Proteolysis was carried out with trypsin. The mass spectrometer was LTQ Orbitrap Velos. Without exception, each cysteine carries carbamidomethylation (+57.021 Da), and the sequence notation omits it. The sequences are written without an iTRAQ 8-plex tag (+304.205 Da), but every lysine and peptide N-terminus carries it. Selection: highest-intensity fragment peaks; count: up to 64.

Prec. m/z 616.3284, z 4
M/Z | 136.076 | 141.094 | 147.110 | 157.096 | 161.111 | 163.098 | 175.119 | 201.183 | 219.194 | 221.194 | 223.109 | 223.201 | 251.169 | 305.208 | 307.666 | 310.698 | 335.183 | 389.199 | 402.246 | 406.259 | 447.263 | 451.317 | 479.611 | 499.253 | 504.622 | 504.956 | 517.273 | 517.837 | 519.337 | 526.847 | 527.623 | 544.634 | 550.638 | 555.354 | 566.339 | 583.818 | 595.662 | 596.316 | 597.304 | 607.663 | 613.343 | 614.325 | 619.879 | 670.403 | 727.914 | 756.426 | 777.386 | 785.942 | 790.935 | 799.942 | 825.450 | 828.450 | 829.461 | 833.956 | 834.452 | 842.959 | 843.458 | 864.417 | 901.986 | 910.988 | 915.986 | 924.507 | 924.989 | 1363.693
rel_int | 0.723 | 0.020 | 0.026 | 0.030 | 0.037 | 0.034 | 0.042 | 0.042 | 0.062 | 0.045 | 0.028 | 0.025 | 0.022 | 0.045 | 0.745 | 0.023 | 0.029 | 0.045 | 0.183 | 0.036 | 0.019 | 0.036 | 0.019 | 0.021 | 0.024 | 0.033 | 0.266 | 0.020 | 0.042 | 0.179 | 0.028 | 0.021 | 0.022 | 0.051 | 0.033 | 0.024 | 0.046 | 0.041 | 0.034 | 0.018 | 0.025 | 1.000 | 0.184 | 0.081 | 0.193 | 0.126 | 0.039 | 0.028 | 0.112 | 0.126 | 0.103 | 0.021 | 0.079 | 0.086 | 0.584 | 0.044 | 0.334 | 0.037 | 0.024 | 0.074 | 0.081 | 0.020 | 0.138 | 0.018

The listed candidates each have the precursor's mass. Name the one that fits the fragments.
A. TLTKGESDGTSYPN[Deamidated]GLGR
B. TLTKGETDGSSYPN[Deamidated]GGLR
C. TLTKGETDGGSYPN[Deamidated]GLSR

B, i.e. TLTKGETDGSSYPN[Deamidated]GGLR. How many b and y ions does each candidate match? 16 for A, 19 for B and 10 for C.

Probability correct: 98%
Peaks accounted for:
175.12	y1 +R
402.25	y4 +GGL
517.27	y5 +N[Deamidated]
614.33	y6 +P
307.67	y6^2
777.39	y7 +Y
389.20	y7^2
864.42	y8 +S
406.26	b1 +T
519.34	b2 +L
526.85	b4^2 +TK
555.35	b5^2 +G
619.88	b6^2 +E
670.40	b7^2 +T
727.91	b8^2 +D
756.43	b9^2 +G
799.94	b10^2 +S
843.46	b11^2 +S
924.99	b12^2 +Y
517.84	b4-18^2
790.94	b10-18^2
834.45	b11-18^2
915.99	b12-18^2
136.08	Imm-Y